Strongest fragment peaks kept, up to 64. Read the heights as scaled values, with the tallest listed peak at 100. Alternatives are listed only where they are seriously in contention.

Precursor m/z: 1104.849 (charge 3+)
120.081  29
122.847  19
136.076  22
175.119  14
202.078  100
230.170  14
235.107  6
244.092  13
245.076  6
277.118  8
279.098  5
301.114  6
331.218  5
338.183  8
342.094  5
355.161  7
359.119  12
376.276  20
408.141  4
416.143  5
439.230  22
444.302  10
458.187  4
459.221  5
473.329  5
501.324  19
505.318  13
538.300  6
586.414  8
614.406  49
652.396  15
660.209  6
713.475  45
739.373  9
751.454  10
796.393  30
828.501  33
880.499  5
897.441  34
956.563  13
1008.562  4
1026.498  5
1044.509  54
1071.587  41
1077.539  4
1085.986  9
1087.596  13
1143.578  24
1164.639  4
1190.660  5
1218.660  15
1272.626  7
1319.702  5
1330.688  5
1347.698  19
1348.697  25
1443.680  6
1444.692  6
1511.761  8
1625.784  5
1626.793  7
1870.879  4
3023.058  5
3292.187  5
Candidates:
1) (+229.16)-TLGIVDQDFEYDEDGNEVFTGSNVTYR | firm
Calculated monoisotopic mass: 3311.5309 Da
Explained intensity: 71%
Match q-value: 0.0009
Observed mass: 3311.525 Da
Termini: one end was not made by the enzyme
Order not fixed by the main ion series: Y11-D12, E13-D14, G15-N16, S22-N23
Fragment annotation:
120.081  29 imm F
122.847  19 unassigned
136.076  22 imm Y
175.119  14 y(1)
202.078  100 unassigned
230.170  14 whole tag
235.107  6 unassigned
244.092  13 internal-DQ
245.076  6 internal-DE
277.118  8 internal-FE
279.098  5 internal-YD
301.114  6 internal-GNE
331.218  5 b(1)
338.183  8 y(2)
342.094  5 unassigned
355.161  7 unassigned
359.119  12 internal-DQD
376.276  20 unassigned
408.141  4 internal-EYD
416.143  5 internal-EDGN
439.230  22 y(3)
444.302  10 b(2)
458.187  4 internal-VDQD
459.221  5 unassigned
473.329  5 a(3)
501.324  19 b(3)
505.318  13 unassigned
538.300  6 y(4)
586.414  8 a(4)
614.406  49 b(4)
652.396  15 unassigned
660.209  6 unassigned
713.475  45 b(5)
739.373  9 y(6)
751.454  10 unassigned
796.393  30 y(7)
828.501  33 b(6)
880.499  5 unassigned
897.441  34 y(8)
956.563  13 b(7)
1008.562  4 unassigned
1026.498  5 y(9)-H2O
1044.509  54 y(9)
1071.587  41 b(8)
1077.539  4 unassigned
1085.986  9 unassigned
1087.596  13 unassigned
1143.578  24 y(10)
1164.639  4 unassigned
1190.660  5 a(9)
1218.660  15 b(9)
1272.626  7 y(11)
1319.702  5 a(10)
1330.688  5 unassigned
1347.698  19 b(10)
1348.697  25 b(10) 13C
1443.680  6 y(13)
1444.692  6 y(13) 13C
1511.761  8 unassigned
1625.784  5 b(12)
1626.793  7 b(12) 13C
1870.879  4 unassigned
3023.058  5 unassigned
3292.187  5 unassigned

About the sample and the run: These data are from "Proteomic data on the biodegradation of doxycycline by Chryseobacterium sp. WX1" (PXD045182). Material from Chryseobacterium sp. P567 was analysed. Recorded for this sample: strain: WX1; material: cells; time: 24 h; medium: doxycycline degradation medium. Enzyme: trypsin. The fragmentation method was HCD, and the measurements were made on Orbitrap Exploris 480.